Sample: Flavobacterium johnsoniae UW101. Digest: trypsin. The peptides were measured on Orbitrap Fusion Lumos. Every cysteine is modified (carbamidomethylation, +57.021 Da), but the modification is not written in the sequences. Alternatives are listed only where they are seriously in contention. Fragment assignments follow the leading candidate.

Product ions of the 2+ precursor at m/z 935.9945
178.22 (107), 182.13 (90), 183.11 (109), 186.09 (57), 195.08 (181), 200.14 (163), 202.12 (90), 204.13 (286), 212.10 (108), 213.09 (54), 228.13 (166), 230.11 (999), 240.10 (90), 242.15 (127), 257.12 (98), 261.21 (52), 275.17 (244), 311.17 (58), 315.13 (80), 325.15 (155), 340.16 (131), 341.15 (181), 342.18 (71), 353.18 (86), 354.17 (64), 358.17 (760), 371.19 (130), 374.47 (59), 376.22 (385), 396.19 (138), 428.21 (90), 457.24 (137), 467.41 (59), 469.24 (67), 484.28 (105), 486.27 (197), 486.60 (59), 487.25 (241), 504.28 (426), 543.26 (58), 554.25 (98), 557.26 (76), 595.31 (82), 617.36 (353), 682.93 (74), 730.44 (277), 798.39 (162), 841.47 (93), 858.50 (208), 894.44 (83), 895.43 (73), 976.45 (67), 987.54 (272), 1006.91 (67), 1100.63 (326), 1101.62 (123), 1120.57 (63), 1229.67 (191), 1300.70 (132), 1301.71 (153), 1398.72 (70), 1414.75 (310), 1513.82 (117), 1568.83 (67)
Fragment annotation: 204.13 [y2]; 275.17 [y3]; 376.22 [y4]; 504.28 [y5]; 617.36 [y6]; 730.44 [y7]; 858.50 [y8]; 987.54 [y9]; 1100.63 [y10]; 1229.67 [y11]; 1300.70 [y12]; 1414.75 [y13]; 1513.82 [y14]; 230.11 [b2]; 358.17 [b3]; 457.24 [b4]; 486.27 [y5-H2O]; 487.25 [y5-NH3]; 841.47 [y8-NH3]; 212.10 [b2-H2O]; 213.09 [b2-NH3]; 340.16 [b3-H2O]; 341.15 [b3-NH3]; 554.25 [b5-NH3]; 202.12 [a2]; 186.09 [internal-NA]; 200.14 [internal-QV-CO]; 228.13 [internal-QV]; 242.15 [internal-QL]; 257.12 [internal-QQ]; 315.13 [internal-NAE]; 342.18 [internal-QVN]; 353.18 [internal-LEQ-H2O]; 371.19 [internal-LEQ]; 428.21 [internal-NAEL]; 484.28 [internal-LEQL]; 1301.71 [y12 isotope]
Peptide candidates:
- TQQVNAELEQLIQTAGK 0.99
Modifications: none
Calculated monoisotopic mass: 1869.9796 Da
Error: -2.8 ppm
Bond coverage: 14 of 16
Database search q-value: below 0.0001
Taxon: Flavobacterium johnsoniae
Stretches of unproven order: T1-Q2, G16-K17